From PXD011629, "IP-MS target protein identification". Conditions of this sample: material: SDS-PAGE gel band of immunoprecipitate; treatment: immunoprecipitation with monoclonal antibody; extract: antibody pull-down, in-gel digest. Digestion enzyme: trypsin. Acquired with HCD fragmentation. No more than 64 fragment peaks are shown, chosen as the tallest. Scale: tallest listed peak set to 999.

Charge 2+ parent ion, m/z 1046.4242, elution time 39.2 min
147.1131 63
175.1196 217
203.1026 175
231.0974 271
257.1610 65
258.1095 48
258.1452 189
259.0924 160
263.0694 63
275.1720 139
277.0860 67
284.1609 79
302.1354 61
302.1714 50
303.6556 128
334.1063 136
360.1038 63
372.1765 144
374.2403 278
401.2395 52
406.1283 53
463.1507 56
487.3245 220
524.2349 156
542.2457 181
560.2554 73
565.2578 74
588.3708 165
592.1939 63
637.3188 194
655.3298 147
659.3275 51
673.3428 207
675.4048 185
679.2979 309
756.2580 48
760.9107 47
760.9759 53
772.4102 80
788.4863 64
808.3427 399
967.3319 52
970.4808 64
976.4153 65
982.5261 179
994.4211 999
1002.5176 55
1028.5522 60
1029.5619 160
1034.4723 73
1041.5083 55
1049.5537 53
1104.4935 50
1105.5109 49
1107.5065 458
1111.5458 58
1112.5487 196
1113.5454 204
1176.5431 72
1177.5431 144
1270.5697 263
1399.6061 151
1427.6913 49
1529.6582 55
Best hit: TEADM[Oxidation]EEYIWENSSSER
Est. probability: 0.99
Modifications: oxidation on M5
Chemical formula: C86H126N22O37S
Monoisotopic mass: 2090.8375 Da
Intensity explained: 42%
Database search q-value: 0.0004
Protein's organism: Homo sapiens
Neutral mass: 2090.834 Da
Ions assigned: 175.1196 = y1 | 203.1026 = a2 | 231.0974 = b2 | 302.1354 = b3 | 334.1063 = internal ADM[Oxidation] | 406.1283 = internal M[Oxidation]EE | 463.1507 = internal EADM[Oxidation] | 565.2578 = y5 | 679.2979 = y6 | 808.3427 = y7 | 967.3319 = b8-H2O | 976.4153 = y8-H2O | 994.4211 = y8 | 1107.5065 = y9 | 1270.5697 = y10 | 1399.6061 = y11